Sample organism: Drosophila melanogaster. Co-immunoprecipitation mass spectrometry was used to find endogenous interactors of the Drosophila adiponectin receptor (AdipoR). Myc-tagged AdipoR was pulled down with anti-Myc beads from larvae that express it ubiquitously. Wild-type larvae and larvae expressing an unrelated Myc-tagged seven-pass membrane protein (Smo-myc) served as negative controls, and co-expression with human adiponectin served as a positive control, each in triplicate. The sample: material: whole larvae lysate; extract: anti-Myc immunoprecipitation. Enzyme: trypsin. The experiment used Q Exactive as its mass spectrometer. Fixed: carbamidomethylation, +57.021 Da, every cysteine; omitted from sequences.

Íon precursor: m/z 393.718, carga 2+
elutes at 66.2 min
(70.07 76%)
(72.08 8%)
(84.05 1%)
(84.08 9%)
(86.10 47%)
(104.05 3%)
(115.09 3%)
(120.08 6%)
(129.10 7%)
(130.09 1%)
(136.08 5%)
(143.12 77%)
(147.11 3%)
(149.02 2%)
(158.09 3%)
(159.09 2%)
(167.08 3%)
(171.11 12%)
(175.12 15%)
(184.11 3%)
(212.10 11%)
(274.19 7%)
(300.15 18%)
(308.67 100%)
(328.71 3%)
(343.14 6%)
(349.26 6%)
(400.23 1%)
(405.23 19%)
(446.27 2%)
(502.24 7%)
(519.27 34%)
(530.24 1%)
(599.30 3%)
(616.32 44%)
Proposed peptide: GLPNMVR
Probability correct: 0.99
PTMs: none
Molecular formula: C33H59N11O9S
Matched intensity: 90%
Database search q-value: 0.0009
Source protein: Cytochrome b-c1 complex subunit 8 (UQCR-Q, Q9VVH5)
Position in protein: 41-47
Residues whose order the peaks leave open: G1-L2
Peak assignments: y1 at 175.12; y2 at 274.19; y3 at 405.23; y4 at 519.27; y5 at 616.32; y5++ at 308.67; b2 at 171.11; y1-NH3 at 158.09; y4-NH3 at 502.24; y5-NH3 at 599.30; y5-NH3++ at 300.15; a2 at 143.12; internal-PN-CO at 184.11; internal-PN at 212.10; internal-PNM at 343.14; immonium P at 70.07; immonium V at 72.08; immonium L/I at 86.10; immonium M at 104.05